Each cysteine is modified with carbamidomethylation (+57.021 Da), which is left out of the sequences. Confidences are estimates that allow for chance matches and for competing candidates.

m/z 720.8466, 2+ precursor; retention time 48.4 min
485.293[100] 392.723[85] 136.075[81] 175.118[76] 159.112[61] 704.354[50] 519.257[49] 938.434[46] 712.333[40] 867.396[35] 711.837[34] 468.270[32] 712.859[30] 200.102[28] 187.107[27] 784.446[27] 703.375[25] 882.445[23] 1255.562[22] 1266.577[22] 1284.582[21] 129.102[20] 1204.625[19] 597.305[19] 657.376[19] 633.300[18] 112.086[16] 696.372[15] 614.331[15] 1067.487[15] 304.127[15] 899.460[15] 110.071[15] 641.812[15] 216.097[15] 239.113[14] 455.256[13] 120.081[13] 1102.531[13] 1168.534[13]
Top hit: GTYGYDAVEPGRR (firm)
Modifications: none | Explained intensity: 55% | Bond coverage: 6 of 12 | From protein: Nucleotidyltransferase (RL2183, Q1MH91) | Organism: Rhizobium johnstonii | Measured neutral mass: 1439.679 Da
Peak identities:
y1 +R: 175.12
y4 +PGR: 485.29
y5 +E: 614.33
y7 +AV: 784.45
y7 2+: 392.72
y8 +D: 899.46
y11 2+ +YGY: 641.81
b12: 1266.58
y4-NH3: 468.27
y5-NH3: 597.31
y6-NH3: 696.37
y8-NH3: 882.45
y10-NH3: 1102.53
y11-NH3 2+: 633.30
b3-H2O: 304.13
precursor-H2O 2+: 711.84
precursor-NH3 2+: 712.33
Imm-R-NH3: 112.09
Imm-Y: 136.08

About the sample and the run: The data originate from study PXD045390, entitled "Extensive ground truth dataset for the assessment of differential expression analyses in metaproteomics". The protease here was trypsin. Run on Orbitrap Exploris 480, fragmented with HCD.